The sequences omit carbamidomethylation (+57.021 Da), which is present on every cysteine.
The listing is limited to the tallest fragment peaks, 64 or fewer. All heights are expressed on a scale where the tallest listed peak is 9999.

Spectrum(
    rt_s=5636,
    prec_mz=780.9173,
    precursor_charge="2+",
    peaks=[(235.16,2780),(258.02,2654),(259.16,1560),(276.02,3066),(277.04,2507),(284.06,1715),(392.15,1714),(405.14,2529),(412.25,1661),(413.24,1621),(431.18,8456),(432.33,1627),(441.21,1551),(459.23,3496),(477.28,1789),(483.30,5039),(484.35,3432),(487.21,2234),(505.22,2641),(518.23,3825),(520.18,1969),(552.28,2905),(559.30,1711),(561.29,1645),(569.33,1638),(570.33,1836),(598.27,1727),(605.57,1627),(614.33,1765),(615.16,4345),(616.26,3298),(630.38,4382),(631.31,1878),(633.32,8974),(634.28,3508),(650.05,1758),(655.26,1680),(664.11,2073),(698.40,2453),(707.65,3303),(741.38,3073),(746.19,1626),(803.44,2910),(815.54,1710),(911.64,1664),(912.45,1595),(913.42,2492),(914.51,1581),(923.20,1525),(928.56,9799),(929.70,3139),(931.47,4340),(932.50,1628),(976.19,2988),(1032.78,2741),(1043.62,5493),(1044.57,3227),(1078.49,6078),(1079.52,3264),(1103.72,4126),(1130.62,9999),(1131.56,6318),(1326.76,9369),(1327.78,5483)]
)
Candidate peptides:
1. AKLAVFQGIDSPVSE, probability 99%
PTMs: none
Elemental formula: C70H113N17O23
Calculated mass: 1559.8195 Da
Precursor mass error: +0.3 ppm
Matched intensity: 59%
Cleavages seen: 9 of 14
Observed mass: 1559.820 Da
Order taken from the database: A1-V5, S14-E15
Annotated peaks: y2 = 235.16 | y4 = 431.18 | y5 = 518.23 | y6 = 633.32 | y8 = 803.44 | y9 = 931.47 | y10 = 1078.49 | b5 = 483.30 | b6 = 630.38 | b8 = 815.54 | b9 = 928.56 | b10 = 1043.62 | b11 = 1130.62 | b12++ = 614.33 | b13 = 1326.76 | b13++ = 664.11 | y9-H2O = 913.42 | y4 isotope = 432.33 | b6 isotope = 631.31 | y6 isotope = 634.28 | y9-H2O isotope = 914.51 | b9 isotope = 929.70 | y9 isotope = 932.50 | b10 isotope = 1044.57 | y10 isotope = 1079.52 | b11 isotope = 1131.56 | b13 isotope = 1327.78

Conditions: Sample origin: Schizosaccharomyces pombe OY26. The sample: strain: oy26; material: whole cell lysate; extract: in-gel digest with GluC. Peptides were generated by digestion with Glu-C. Spectra were recorded on LTQ Orbitrap Elite using CID fragmentation. MS2 resolution: low (0.5 m/z tolerance).